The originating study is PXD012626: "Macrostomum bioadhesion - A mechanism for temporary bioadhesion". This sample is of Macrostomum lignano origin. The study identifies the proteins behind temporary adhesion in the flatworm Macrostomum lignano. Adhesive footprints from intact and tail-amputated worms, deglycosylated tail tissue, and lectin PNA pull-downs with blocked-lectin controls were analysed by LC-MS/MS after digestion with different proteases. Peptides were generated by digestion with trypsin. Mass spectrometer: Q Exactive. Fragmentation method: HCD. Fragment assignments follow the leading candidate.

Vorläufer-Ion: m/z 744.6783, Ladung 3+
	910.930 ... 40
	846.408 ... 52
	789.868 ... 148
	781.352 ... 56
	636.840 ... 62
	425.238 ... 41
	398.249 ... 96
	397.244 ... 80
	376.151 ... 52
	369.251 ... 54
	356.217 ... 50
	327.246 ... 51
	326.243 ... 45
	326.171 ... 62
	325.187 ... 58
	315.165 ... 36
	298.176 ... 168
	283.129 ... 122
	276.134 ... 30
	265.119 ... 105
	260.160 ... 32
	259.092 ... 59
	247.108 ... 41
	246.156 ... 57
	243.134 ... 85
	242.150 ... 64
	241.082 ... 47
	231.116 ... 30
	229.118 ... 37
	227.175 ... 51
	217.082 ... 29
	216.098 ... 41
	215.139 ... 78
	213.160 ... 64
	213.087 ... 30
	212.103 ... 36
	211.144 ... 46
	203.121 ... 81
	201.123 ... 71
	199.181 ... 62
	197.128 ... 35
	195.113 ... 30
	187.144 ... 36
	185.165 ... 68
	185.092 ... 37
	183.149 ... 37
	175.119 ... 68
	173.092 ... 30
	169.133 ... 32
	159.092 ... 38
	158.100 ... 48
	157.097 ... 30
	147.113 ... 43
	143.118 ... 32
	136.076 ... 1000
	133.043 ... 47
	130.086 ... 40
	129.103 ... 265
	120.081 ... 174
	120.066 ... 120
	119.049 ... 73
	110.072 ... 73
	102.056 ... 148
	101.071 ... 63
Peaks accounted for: 120.066 y1 | 283.129 y2 | 789.868 b14^2 | 846.408 b15^2 | 910.930 b16^2 | 102.056 y1-H2O | 265.119 y2-H2O | 781.352 b14-NH3^2 | 201.123 int. SL | 215.139 int. LE-CO | 229.118 int. LD | 241.082 int. EE-H2O | 242.150 int. QL | 243.134 int. LE | 259.092 int. EE | 276.134 int. FQ | 101.071 immonium Q | 110.072 immonium H | 120.081 immonium F | 136.076 immonium Y
Possible peptides:
1) KFQLADHNHDGSLDLEEYT (0.90)
Calculated mass: 2231.0131 Da
Intensity explained: 51%
Bond coverage: 5 of 18
Protein match: Reticulocalbin-3 (BOX15_Mlig024316g1, A0A267GP25)
Protein's organism: Macrostomum lignano
Observed mass: 2231.013 Da
Residues the ladder does not order: K1-D14